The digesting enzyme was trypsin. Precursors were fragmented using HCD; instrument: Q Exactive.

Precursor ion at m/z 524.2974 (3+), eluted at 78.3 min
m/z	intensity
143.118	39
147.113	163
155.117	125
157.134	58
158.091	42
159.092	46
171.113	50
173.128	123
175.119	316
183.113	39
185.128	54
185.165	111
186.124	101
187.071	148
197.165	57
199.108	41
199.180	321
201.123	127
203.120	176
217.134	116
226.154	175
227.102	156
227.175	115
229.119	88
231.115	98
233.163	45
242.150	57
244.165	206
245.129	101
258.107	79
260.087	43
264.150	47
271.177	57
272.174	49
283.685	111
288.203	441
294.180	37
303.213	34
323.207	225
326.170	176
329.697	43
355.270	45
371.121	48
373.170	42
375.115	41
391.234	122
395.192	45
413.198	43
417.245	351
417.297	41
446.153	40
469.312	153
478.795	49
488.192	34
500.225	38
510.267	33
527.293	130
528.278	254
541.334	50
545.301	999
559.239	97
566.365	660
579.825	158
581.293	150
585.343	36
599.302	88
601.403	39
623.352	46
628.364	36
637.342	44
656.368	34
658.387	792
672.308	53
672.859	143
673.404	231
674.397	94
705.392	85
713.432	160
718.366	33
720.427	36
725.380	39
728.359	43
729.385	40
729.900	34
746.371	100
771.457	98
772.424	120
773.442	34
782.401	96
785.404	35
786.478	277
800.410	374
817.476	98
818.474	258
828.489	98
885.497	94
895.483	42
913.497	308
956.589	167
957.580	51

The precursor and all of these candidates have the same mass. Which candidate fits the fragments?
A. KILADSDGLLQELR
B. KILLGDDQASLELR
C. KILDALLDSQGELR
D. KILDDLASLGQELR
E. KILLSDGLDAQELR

Answer: A
Matches (b and y ions) = 12 for A, 4 for B, 5 for C, 5 for D and 5 for E.

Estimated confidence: very strong
Peak assignments:
175.119,y1
288.203,y2
417.245,y3
545.301,y4
658.387,y5
329.697,y5^2
828.489,y7
355.270,b3
541.334,b5
628.364,b6
800.410,b8
913.497,b9
158.091,y1-17
271.177,y2-17
527.293,y4-18
528.278,y4-17
264.150,y4-18^2
725.380,b7-18
782.401,b8-18
895.483,b9-18
772.424,a8
885.497,a9
260.087,internal SDG
373.170,internal SDGL
375.115,internal DSDG